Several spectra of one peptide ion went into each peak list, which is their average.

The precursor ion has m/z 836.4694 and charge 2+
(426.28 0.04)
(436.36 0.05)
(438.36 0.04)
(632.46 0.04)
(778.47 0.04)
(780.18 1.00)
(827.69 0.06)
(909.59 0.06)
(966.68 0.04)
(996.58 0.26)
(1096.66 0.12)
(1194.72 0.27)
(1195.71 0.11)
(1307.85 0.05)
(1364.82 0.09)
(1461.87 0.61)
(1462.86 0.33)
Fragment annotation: y7 909.59, y8 996.58, y10 1194.72, y11 1307.85, y12 1364.82, y13 1461.87, y14²⁺ 780.18, p-H2O²⁺ 827.69, y10+i 1195.71, y13+i 1462.86
Proposed peptides:
* LPPGIVVSETDLYLR (99%)
Elemental formula: C77H126N18O23
Intensity explained: 89%
Residues the ladder does not order: E9-R15

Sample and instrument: Taxonomy: Zea mays. Fragment ions were generated by HCD. Expect fragment mass errors of up to 0.5 m/z.